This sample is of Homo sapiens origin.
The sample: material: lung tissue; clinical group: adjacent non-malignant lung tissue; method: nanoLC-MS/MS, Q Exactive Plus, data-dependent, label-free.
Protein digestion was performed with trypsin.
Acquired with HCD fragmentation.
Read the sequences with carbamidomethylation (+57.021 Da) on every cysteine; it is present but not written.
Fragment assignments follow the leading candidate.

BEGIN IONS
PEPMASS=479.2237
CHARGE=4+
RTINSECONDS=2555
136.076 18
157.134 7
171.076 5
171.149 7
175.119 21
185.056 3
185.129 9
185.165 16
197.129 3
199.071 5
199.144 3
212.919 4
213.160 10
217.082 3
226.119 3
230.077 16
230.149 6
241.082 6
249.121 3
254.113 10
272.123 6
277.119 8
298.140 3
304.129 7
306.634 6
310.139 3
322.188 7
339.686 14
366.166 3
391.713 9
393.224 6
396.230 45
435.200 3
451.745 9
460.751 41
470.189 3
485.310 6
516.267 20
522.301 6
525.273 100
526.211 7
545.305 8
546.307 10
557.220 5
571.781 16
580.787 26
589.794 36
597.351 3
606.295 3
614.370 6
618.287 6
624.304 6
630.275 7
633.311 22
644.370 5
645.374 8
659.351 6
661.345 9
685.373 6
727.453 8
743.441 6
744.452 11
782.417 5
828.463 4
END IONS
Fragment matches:
525.273: y8++
396.230: y6++
460.751: y7++
589.794: y9++
580.787: y9-H2O++
633.311: y10++
175.119: y1
516.267: y8-H2O++
339.686: y5++
661.345: y5-NH3
451.745: y7-H2O++
322.188: y2
624.304: y10-H2O++
393.224: y3
199.071: int DT-H2O
217.082: int DT
Peptide: [Acetyl]-M[Oxidation]KDTDSEEEIREAFR
Reliability: 0.90
PTMs: acetylation on the N-terminus and oxidation on M1 | Molecular formula: C78H124N22O32S | Precursor error: +9.6 ppm | Matched intensity: 53% | Backbone bonds with an ion: 9 of 14 | Order taken from the database: M1-D5, R11-E12